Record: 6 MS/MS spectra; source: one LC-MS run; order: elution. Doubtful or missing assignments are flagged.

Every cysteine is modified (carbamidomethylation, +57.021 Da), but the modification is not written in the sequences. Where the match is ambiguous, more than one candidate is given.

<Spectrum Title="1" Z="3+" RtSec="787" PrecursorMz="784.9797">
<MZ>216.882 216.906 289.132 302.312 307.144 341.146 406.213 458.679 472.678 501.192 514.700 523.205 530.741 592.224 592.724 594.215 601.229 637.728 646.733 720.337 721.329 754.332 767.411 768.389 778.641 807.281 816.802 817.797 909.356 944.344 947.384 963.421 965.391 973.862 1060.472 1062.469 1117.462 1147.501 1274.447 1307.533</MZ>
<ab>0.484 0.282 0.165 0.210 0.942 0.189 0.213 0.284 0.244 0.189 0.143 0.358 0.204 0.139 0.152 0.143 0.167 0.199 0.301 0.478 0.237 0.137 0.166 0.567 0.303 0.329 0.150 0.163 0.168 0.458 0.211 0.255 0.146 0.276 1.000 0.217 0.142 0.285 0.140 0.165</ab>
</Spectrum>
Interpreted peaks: 307.144 (y2) | 406.213 (y3) | 720.337 (y6) | 963.421 (y9) | 1060.472 (y10) | 530.741 (y10 2+) | 1147.501 (y11) | 1307.533 (y12) | 807.281 (b6) | 944.344 (b7) | 472.678 (b7 2+) | 523.205 (b8 2+) | 646.733 (b10 2+) | 816.802 (b14 2+) | 909.356 (b16 2+) | 973.862 (b17 2+) | 289.132 (y2-H2O) | 594.215 (b9-H2O 2+) | 1274.447 (b10-H2O) | 637.728 (b10-H2O 2+) | 778.641 (prec-H2O 3+) | 341.146 (int PGAD)
Interpretation: CTDRNCHTCSPGADGQEVCK as its M+1 isotope (secure, 99%)
Observed mass: 2351.917 Da (M+1 peak)

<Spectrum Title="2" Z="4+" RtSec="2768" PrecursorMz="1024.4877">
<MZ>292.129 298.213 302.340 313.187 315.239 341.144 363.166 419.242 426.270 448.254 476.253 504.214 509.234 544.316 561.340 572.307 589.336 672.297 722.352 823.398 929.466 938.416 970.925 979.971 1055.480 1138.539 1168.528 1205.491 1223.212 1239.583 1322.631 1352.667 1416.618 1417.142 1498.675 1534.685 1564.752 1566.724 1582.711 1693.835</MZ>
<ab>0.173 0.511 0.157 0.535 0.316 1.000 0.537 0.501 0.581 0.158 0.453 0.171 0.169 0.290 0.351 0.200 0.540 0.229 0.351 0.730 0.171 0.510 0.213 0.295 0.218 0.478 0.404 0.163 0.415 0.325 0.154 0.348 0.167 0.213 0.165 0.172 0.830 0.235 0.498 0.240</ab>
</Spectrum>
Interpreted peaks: 419.242 (y3) | 722.352 (y6) | 823.398 (y7) | 938.416 (y8) | 1138.539 (y10) | 1239.583 (y11) | 1352.667 (y12) | 1564.752 (y14) | 979.971 (y17 2+) | 1417.142 (y24 2+) | 1498.675 (y25 2+) | 1582.711 (y27 2+) | 1055.480 (y27 3+) | 1223.212 (y31 3+) | 298.213 (b3) | 426.270 (b4) | 589.336 (b5) | 929.466 (b8) | 572.307 (b5-NH3) | 561.340 (a5) | 292.129 (int QY) | 313.187 (int LAQ) | 341.144 (int PEN) | 363.166 (int AQY) | 509.234 (int PENPA) | 672.297 (int PENPAY)
Interpretation: LLAQYPENPAYCQ[+0.9840]DEILDHKEPDLTISDTSTDLMR as its M+2 isotope (uncertain, 50%) / LLAQYPENPAYCQDEILDHKEPDLTISDTSTDLMR as its M+3 isotope (uncertain, 40%)
The 1 Da shift has two readings: isotope or deamidation.
Observed mass: 4093.922 Da (M+2 peak)

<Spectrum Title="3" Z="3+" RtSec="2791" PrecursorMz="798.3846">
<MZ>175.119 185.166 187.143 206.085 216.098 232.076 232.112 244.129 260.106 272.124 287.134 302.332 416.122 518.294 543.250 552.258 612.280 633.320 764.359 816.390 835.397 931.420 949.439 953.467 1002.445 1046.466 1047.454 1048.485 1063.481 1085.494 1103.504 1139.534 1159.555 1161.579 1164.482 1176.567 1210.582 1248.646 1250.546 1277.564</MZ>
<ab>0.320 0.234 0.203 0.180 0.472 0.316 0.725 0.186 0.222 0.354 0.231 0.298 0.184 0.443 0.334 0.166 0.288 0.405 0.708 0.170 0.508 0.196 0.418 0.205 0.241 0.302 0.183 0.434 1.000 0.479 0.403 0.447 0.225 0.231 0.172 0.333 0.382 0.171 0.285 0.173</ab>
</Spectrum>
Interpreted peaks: 175.119 (y1) | 518.294 (y4) | 633.320 (y5) | 764.359 (y6) | 835.397 (y7) | 949.439 (y8) | 1063.481 (y9) | 1176.567 (y10) | 232.076 (b2) | 816.390 (b7) | 931.420 (b8) | 1103.504 (b10) | 552.258 (b10 2+) | 287.134 (y2-NH3) | 1046.466 (y9-NH3) | 1085.494 (b10-H2O) | 543.250 (b10-H2O 2+) | 232.112 (int CV-CO) | 244.129 (int DK) | 260.106 (int CV)
Interpretation: ACVDKLEDATLLNNAMDLTER as its M+1 isotope (secure, 99%)
Observed mass: 2392.132 Da (M+1 peak)

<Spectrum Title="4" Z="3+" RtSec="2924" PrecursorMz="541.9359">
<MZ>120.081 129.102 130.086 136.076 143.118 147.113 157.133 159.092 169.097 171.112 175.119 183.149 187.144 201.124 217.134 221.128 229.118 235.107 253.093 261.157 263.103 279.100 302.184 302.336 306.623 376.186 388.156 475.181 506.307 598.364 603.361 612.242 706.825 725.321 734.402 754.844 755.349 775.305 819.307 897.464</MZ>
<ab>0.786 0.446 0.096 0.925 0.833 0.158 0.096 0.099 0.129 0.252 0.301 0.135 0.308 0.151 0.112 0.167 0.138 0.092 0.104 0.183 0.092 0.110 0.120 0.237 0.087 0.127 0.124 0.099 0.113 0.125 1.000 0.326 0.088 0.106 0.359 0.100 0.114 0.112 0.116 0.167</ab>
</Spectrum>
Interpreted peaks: 175.119 (y1) | 506.307 (y4) | 603.361 (y5) | 302.184 (y5 2+) | 734.402 (y6) | 897.464 (y7) | 754.844 (y12 2+) | 725.321 (b6) | 183.149 (a2) | 169.097 (int PA) | 235.107 (int FD-CO) | 253.093 (int DH) | 261.157 (int LF) | 263.103 (int FD) | 475.181 (int PFDD) | 612.242 (int PFDDH) | 775.305 (int PFDDHY) | 120.081 (immonium F) | 136.076 (immonium Y) | 755.349 (y12 2+ isotope)
Interpretation: LPFDDHYMPALFR as its M+2 isotope (secure, 99%)
Observed mass: 1622.786 Da (M+2 peak)

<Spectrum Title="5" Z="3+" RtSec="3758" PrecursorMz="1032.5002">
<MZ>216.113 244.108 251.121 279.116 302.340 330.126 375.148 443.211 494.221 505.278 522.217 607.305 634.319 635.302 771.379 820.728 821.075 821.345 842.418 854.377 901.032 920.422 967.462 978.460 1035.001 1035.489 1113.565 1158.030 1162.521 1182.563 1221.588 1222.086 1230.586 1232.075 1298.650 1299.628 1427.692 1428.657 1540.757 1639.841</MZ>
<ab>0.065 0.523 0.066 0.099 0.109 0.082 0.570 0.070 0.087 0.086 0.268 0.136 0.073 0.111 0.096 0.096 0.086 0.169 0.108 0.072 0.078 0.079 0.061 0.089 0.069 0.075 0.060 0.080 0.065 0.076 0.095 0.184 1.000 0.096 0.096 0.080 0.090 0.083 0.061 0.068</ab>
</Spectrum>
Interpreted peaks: 505.278 (y4) | 634.319 (y5) | 771.379 (y6) | 842.418 (y7) | 1113.565 (y10) | 1298.650 (y12) | 1427.692 (y13) | 1540.757 (y14) | 1639.841 (y15) | 1230.586 (y22 2+) | 244.108 (b2) | 375.148 (b3) | 522.217 (b4) | 635.302 (b5) | 1221.588 (y22-H2O 2+) | 1222.086 (b22-H2O 2+) | 216.113 (a2) | 494.221 (a4) | 607.305 (a5) | 251.121 (int MF-CO) | 279.116 (int MF)
Interpretation: GWMFIPPYNSFDVIEGQGTIAHELMNK as its M+1 isotope (secure, 99%)
Observed mass: 3094.479 Da (M+1 peak)

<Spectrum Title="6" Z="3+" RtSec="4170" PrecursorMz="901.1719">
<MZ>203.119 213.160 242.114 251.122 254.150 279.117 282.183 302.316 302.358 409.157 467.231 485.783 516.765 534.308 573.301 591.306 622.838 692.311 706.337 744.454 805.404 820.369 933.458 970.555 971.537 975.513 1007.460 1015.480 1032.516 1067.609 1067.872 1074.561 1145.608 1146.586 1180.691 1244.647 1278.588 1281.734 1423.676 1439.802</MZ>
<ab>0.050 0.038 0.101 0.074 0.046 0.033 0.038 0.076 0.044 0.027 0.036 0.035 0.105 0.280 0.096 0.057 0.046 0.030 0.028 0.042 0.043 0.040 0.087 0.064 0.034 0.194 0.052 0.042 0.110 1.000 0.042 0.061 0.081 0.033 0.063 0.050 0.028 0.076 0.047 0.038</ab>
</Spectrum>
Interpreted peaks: 744.454 (y6) | 970.555 (y8) | 485.783 (y8 2+) | 1067.609 (y9) | 534.308 (y9 2+) | 1180.691 (y10) | 1281.734 (y11) | 1439.802 (y13) | 409.157 (b3) | 213.160 (int IV)
Interpretation: FM[+15.9949]NADIQIVLVSATLPPEILELTR as its M+2 isotope (probable, 85%)
Observed mass: 2700.494 Da (M+2 peak)

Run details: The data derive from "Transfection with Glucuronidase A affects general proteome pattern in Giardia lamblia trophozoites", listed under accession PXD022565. The sample was obtained from Giardia duodenalis assemblage B. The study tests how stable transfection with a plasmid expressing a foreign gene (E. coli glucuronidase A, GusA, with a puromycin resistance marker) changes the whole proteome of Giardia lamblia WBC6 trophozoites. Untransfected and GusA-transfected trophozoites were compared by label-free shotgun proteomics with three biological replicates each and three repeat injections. Sample conditions: strain: WBC6; material: trophozoites; genotype: wild type (untransfected); medium: modified TYI-S-33. Protein cleavage by trypsin. These are HCD spectra acquired on Q Exactive HF.